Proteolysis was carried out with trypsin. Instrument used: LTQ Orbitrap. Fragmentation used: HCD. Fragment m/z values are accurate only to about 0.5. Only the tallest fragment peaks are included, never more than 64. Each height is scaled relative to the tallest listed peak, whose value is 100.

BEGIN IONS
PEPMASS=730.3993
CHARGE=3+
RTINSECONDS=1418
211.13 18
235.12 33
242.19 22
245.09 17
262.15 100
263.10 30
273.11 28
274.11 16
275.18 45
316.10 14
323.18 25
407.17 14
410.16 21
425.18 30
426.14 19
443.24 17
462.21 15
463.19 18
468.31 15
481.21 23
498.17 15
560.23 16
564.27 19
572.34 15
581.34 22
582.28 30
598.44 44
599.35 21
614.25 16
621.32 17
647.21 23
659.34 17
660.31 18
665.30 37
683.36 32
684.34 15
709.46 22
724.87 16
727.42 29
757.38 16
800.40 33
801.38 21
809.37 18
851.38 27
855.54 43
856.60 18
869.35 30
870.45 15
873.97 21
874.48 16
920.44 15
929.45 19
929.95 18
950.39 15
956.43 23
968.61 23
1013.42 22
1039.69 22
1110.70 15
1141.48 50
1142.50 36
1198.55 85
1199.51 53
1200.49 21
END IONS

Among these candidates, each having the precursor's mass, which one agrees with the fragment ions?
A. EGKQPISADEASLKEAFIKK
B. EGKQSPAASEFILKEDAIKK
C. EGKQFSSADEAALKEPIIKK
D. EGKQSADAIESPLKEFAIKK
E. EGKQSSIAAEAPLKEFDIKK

C, that is, EGKQFSSADEAALKEPIIKK. Matched b and y ions: 4 for A, 4 for B, 12 for C, 5 for D and 5 for E.

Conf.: high
Annotation:
y2 275.18
b4-H2O 425.18
b4 443.24
b5-H2O 572.34
y5-NH3 581.34
y5 598.44
y5 M+1 599.35
b6-NH3 660.31
y6-H2O 709.46
y6 727.42
y14(2+) 757.38
y15(2+) 800.40
y7 855.54
y7 M+1 856.60
y16(2+) 873.97
b9 950.39
y8 968.61
y9 1039.69
y10 1110.70